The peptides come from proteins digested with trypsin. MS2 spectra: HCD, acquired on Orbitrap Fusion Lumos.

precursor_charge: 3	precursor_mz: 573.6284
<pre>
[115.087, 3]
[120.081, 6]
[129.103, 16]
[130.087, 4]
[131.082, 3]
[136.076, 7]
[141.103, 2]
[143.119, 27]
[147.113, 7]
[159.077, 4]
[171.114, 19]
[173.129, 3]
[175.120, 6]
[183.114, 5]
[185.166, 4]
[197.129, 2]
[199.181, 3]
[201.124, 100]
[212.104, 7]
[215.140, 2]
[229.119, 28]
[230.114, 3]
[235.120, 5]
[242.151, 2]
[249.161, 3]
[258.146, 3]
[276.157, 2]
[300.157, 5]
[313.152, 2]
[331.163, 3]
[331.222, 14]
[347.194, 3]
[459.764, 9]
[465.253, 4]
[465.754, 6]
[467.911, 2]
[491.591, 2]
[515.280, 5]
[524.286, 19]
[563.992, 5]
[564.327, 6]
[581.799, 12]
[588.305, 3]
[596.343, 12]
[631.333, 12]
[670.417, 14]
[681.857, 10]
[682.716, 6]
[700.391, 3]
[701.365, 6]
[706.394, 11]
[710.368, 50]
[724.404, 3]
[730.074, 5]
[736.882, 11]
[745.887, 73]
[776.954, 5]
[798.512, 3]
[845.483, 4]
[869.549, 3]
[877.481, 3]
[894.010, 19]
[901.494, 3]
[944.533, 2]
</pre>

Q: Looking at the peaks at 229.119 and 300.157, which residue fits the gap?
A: The gap comes to 71.038. The residue that fits is alanine (A), residue mass 71.037.

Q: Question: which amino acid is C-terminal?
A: R = arginine.

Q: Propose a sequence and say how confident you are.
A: DLAGTVDEPVYIDRR (99%)

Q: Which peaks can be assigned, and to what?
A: 175.120 (y1) | 331.222 (y2) | 459.764 (y7^2) | 524.286 (y8^2) | 581.799 (y9^2) | 631.333 (y10^2) | 681.857 (y11^2) | 710.368 (y12^2) | 745.887 (y13^2) | 229.119 (b2) | 300.157 (b3) | 901.494 (y7-NH3) | 515.280 (y8-H2O^2) | 701.365 (y12-H2O^2) | 736.882 (y13-H2O^2) | 201.124 (a2) | 131.082 (int. GT-CO) | 159.077 (int. GT) | 197.129 (int. PV) | 212.104 (int. AGT-H2O) | 230.114 (int. AGT) | 242.151 (int. LAG) | 258.146 (int. GTV) | 588.305 (int. PVYID) | 136.076 (imm Y)

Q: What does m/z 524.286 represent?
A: At m/z 524.286: y8^2, corresponding to the last 8 residues (EPVYIDRR), charge 2+.

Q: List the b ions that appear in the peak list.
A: b2 and b3.

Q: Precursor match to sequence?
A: Since the calculated m/z is 573.6284, the error works out to -0.1 ppm.

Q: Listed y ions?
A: y1, y2, y7, y8, y9, y10, y11, y12 and y13.